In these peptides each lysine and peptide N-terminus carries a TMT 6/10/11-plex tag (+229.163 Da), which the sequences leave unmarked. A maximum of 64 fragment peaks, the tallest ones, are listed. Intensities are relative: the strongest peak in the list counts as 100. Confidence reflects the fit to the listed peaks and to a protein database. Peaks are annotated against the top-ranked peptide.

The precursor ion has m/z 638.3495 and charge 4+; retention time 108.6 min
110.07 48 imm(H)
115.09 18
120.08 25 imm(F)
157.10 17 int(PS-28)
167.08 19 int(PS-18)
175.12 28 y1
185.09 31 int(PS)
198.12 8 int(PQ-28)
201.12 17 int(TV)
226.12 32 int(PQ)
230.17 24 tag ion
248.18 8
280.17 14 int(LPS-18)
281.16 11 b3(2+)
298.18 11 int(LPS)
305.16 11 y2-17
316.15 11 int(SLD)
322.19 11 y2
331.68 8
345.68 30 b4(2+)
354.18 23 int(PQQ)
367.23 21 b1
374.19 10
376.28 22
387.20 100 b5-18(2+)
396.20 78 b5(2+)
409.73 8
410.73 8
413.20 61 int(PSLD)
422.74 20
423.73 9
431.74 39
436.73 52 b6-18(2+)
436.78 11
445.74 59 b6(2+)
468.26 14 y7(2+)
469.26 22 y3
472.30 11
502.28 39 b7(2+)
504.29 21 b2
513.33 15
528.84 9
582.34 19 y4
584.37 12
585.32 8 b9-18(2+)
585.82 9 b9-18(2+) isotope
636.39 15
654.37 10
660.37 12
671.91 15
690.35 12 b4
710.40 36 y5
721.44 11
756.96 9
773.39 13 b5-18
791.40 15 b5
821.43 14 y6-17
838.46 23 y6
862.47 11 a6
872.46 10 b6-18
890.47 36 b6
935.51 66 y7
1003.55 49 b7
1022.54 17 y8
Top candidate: HHGETVLPSLDLSPQQIFFR, probability 99%
Modifications: only the fixed ones; Molecular formula: C114[13C]4H181N30[15N]O32; Mass error: +3.7 ppm; Matched intensity: 81%; From protein: Kell blood group glycoprotein (KEL, P23276); Residues: 656-675

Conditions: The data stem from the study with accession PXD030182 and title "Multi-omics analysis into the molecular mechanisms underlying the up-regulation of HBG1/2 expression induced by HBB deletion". Material from Homo sapiens was analysed. The peptides result from digestion with trypsin. Instrument = LTQ Orbitrap; fragmentation = HCD.